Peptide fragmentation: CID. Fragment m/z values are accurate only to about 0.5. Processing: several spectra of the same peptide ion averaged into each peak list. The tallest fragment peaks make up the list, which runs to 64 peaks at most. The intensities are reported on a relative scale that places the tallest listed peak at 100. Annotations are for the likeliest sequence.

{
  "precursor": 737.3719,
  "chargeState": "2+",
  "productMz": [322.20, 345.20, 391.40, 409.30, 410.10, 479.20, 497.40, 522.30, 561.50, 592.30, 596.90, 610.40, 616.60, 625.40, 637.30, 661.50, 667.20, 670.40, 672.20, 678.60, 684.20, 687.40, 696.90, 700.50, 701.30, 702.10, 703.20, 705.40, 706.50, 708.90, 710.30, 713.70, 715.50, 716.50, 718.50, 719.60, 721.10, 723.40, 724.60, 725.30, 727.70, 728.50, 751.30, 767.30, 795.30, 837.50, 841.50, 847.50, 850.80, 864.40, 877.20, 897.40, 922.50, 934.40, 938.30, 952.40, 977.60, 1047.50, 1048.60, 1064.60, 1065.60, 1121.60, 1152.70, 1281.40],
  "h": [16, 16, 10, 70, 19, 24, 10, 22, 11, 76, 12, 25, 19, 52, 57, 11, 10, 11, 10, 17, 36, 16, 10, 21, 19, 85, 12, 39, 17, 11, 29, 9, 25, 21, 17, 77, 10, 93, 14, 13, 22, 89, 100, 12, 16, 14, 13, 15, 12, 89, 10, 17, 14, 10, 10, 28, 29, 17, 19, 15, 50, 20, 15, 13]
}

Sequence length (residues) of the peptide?
The peptide has 14 residues.

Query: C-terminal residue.
Arginine (R)

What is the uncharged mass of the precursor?
Neutral mass: 1472.729 Da; formula: (m/z − 1.00728) × 2.

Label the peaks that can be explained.
751.30 -> y6 | 723.40 -> b8 | 728.50 -> precursor-18^2 | 864.40 -> y7 | 592.30 -> b7-18 | 409.30 -> y3 | 637.30 -> y5 | 625.40 -> y12^2 | 1065.60 -> b11 | 705.40 -> b8-18 | 977.60 -> y8 | 952.40 -> b10 | 610.40 -> b7 | 479.20 -> b6-18 | 522.30 -> y4 | 1121.60 -> y10 | 410.10 -> y3 13C | 1048.60 -> b11-17 | 1047.50 -> y9-17 or b11-18 | 706.50 -> b8-18 13C | 322.20 -> y2 | 1152.70 -> b12 | 1064.60 -> y9 | 837.50 -> b9 | 724.60 -> b8 13C | 596.90 -> y11^2 | 561.50 -> y10^2 | 934.40 -> b10-18 | 497.40 -> b6

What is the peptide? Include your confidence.
Q(-17.03)LGAGSLLNDLSM(+15.99)R
Confidence: 99%
Alternatives: none close

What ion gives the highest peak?
The annotation at m/z 751.30 is y6, which stands for the last 6 residues (NDLSMR), charge 1+.

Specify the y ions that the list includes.
y2, y3, y4, y5, y6, y7, y8, y9, y10, y11 and y12.